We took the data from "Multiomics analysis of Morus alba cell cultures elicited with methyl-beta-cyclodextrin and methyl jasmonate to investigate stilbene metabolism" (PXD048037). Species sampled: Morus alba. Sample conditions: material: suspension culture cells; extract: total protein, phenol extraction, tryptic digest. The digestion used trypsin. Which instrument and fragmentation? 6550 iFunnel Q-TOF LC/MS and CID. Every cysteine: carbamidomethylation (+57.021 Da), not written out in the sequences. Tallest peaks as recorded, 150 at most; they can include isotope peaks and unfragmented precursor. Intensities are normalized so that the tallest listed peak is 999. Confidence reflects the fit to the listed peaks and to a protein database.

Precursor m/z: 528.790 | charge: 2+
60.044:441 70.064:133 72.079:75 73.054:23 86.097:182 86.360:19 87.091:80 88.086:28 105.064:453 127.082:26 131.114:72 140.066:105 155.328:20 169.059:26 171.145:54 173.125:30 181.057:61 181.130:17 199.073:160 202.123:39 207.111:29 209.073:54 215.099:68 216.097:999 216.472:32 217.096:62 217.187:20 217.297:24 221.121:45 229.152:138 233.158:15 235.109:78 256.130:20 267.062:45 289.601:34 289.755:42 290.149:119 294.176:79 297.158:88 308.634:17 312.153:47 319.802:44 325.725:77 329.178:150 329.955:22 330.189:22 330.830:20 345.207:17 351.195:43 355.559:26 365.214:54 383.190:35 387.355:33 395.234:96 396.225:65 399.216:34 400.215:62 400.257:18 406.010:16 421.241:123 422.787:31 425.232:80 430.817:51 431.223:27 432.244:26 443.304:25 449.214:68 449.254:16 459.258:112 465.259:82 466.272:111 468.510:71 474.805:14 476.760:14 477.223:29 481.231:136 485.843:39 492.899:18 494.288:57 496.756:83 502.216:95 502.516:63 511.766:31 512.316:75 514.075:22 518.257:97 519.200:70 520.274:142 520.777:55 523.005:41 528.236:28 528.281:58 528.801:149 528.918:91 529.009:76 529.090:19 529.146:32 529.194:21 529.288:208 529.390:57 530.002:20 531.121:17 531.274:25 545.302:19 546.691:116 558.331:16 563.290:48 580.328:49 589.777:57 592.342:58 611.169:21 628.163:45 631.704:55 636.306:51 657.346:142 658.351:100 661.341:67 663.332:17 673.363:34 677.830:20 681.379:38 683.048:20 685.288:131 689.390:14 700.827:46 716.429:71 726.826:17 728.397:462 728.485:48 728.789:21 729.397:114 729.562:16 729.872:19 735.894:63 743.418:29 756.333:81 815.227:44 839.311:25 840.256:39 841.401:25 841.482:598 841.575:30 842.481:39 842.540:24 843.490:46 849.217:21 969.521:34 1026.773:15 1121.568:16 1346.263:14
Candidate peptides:
* SQIAYVTFK - 99%
Matched intensity: 40%
Backbone bonds with an ion: 7 of 8
Protein: Protein vip1 (L484_017758, W9RDT5)
Position in protein: 52-60
Measured neutral mass: 1055.565 Da
Fragment assignments: 216.097 b2, 841.482 y7, 728.397 y6, 60.044 a1, 86.097 imm(L/I), 199.073 b2-17, 329.178 b3, 520.274 parent-17^2, 657.346 y5, 421.241 y7^2, 729.397 y6 13C, 658.351 y5 13C, 395.234 y3, 294.176 y2, 72.079 imm(V), 400.215 b4, 494.288 y4, 520.777 parent-17^2 13C, 563.290 b5, 312.153 b3-17, 842.481 y7 13C, 383.190 b4-17, 969.521 y8, 476.760 y8-17^2